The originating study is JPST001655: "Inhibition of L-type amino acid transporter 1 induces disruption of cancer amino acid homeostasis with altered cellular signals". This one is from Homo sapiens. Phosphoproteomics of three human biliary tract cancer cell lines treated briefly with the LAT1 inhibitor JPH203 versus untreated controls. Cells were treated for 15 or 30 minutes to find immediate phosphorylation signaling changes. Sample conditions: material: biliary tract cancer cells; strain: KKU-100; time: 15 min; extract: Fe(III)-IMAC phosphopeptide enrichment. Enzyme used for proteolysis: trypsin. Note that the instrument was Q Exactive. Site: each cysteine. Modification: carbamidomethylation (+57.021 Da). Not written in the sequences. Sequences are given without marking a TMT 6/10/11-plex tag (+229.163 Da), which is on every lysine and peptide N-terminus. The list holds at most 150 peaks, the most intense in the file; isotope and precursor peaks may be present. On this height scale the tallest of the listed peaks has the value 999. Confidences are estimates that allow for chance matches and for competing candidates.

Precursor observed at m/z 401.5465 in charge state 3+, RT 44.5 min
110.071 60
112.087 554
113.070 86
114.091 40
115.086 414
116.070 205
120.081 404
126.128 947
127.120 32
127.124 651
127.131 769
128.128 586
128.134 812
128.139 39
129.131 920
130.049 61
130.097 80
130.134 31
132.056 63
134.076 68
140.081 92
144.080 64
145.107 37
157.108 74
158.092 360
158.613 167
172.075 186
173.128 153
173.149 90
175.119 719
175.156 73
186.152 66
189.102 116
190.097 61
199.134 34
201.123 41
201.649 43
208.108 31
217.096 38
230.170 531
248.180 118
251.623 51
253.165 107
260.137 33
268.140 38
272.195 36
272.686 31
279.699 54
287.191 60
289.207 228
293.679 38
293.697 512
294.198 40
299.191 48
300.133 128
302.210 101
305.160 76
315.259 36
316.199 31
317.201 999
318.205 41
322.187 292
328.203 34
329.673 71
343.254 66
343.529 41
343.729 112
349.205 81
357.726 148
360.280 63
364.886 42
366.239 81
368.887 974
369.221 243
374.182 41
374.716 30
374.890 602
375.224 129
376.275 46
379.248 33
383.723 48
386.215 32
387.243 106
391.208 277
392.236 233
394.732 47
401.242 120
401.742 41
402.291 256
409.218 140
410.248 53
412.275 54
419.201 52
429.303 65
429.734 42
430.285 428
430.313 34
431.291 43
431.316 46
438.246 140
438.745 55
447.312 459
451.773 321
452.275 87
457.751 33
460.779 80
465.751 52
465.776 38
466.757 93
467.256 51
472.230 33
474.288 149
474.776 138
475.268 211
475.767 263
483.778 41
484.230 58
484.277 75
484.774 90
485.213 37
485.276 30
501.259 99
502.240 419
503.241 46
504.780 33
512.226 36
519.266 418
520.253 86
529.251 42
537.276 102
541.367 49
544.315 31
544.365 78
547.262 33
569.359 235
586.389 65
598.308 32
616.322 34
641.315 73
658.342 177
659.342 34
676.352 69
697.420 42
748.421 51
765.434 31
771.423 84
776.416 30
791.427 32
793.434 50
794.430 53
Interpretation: SLRQS(+79.97)FR - 0.99
Modifications: phosphorylation on S5
Chemical formula: C46[13C]4H85N15[15N]O16P
Calculated mass: 1201.6172 Da
Bond coverage: 6 of 6
Peak assignments:
- y1 +R, 175.119
- y2 +F, 322.187
- b1 +S, 317.201
- b2 +L, 430.285
- b3 +R, 586.389
- b3++, 293.697
- b4++ +Q, 357.726
- y1-H2O, 157.108
- y1-NH3, 158.092
- y2-NH3, 305.160
- y3-H3PO4, 391.208
- y4-H3PO4, 519.266
- y4-H3PO4++, 260.137
- y6-H3PO4++, 394.732
- b2-H2O, 412.275
- b3-NH3, 569.359
- b4-NH3, 697.420
- b5-H3PO4++, 392.236
- a1, 289.207
- parent-H3PO4+++, 368.887
- Imm-R-NH3, 112.087
- Imm-F, 120.081
- tag ion, 230.170
- reporter ion, 126.128
- reporter ion, 127.120
- reporter ion, 127.124
- reporter ion, 127.131
- reporter ion, 128.128
- reporter ion, 128.134
- reporter ion, 128.139
- reporter ion, 129.131
- reporter ion, 130.134
- b3++ isotope, 294.198
- b1 isotope, 318.205
- parent-H3PO4+++ isotope, 369.221
- b2 isotope, 431.291